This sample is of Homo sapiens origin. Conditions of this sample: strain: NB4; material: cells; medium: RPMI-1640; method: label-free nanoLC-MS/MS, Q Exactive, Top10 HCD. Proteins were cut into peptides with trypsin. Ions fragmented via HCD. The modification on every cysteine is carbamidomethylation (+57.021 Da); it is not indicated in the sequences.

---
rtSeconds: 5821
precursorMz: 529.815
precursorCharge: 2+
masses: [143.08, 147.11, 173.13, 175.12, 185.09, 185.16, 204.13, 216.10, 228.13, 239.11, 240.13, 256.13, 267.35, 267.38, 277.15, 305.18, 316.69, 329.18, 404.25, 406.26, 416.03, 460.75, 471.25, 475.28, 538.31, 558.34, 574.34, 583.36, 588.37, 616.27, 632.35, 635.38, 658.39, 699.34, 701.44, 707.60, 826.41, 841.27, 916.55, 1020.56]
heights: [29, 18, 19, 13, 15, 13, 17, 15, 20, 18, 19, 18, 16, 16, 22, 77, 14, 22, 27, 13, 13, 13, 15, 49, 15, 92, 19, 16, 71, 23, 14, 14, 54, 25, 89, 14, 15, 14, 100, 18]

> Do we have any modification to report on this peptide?
Yes, carbamylation on the N-terminus.

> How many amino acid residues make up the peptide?
Residues: 10.

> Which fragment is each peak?
147.11 y1; 204.13 y2; 305.18 y3; 404.25 y4; 475.28 y5; 588.37 y6; 701.44 y7; 916.55 y9; 143.08 b1; 471.25 b4; 406.26 y8-H2O^2; 216.10 int. SQ; 329.18 int. SQL

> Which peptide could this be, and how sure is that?
[+43.0058]-VSQLLAVTGK
Certainty: 0.99

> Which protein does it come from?
Core-binding factor subunit beta (CBFB, Q13951), residues 168 to 177.

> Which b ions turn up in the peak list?
b1 and b4.

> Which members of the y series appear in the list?
y1, y2, y3, y4, y5, y6, y7 and y9.

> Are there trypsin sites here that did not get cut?
No missed cleavages.